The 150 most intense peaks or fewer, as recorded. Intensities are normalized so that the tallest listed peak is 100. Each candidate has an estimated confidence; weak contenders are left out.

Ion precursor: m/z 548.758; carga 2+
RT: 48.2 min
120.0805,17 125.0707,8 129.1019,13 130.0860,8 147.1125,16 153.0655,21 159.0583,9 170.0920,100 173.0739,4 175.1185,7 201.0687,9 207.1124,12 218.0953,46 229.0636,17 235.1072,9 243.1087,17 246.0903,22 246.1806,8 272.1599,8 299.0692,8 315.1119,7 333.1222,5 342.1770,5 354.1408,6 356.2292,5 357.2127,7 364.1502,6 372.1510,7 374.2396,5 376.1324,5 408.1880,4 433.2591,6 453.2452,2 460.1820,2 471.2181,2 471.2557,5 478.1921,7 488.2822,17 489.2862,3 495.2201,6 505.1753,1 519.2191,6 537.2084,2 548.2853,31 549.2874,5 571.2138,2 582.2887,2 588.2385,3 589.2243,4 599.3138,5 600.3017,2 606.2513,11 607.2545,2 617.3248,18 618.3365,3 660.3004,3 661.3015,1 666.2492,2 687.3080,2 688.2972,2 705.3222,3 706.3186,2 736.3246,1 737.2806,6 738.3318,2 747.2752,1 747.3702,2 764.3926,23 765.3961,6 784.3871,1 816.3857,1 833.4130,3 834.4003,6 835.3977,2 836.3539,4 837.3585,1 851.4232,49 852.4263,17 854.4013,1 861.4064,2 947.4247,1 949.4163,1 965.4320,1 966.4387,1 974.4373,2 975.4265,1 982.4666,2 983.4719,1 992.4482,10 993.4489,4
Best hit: NMSFENQVK
Probability: 99%
Mods: none
Molecular formula: C46H73N13O16S
Monoisotopic mass: 1095.5019 Da
Backbone bonds with an ion: 8 of 8
Protein: Intraflagellar transport protein 74 homolog (IFT74, Q96LB3)
Protein positions: 221-229
Species: Homo sapiens
Neutral mass: 1095.501 Da
Order taken from the database: none
Fragment annotation: 147.1125: y1 | 246.1806: y2 | 374.2396: y3 | 488.2822: y4 | 617.3248: y5 | 764.3926: y6 | 851.4232: y7 | 982.4666: y8 | 246.0903: b2 | 333.1222: b3 | 129.1019: y1-H2O | 130.0860: y1-NH3 | 356.2292: y3-H2O | 357.2127: y3-NH3 | 471.2557: y4-NH3 | 599.3138: y5-H2O | 600.3017: y5-NH3 | 747.3702: y6-NH3 | 833.4130: y7-H2O | 834.4003: y7-NH3 | 965.4320: y8-NH3 | 229.0636: b2-NH3 | 315.1119: b3-H2O | 218.0953: a2 | 207.1124: internal-SF-CO | 235.1072: internal-SF | 243.1087: internal-NQ | 342.1770: internal-NQV | 354.1408: internal-ENQ-H2O | 364.1502: internal-SFE | 372.1510: internal-ENQ | 471.2181: internal-ENQV | 478.1921: internal-SFEN | 519.2191: internal-FENQ | 120.0805: imm(F) | 489.2862: y4 13C | 765.3961: y6 13C | 835.3977: y7-NH3 13C | 852.4263: y7 13C | 966.4387: y8-NH3 13C | 983.4719: y8 13C

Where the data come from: The study's record names Homo sapiens and Mus musculus. The proteins were cleaved with trypsin. Spectra were acquired on Orbitrap Exploris 480.